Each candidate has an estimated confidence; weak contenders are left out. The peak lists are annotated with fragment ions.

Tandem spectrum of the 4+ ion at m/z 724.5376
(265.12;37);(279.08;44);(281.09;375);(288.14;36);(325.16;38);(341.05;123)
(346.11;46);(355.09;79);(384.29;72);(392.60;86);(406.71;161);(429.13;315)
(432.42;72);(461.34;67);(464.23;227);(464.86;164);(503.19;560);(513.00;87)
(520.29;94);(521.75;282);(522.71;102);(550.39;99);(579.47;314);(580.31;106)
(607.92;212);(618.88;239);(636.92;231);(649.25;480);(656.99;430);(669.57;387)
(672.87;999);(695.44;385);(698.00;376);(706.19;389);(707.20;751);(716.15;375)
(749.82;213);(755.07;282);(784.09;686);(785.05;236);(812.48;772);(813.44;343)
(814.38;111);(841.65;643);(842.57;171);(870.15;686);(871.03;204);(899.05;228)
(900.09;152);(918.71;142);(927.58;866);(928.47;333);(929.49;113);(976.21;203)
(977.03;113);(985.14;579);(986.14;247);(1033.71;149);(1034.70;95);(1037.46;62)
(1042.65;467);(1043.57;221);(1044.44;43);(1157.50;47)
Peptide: none found

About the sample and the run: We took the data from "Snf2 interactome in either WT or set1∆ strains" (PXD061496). The sample was taken from Saccharomyces cerevisiae. The peptides come from proteins digested with trypsin. These spectra were measured on Orbitrap Fusion. Fragment masses are of low resolution, good to about 0.5 m/z.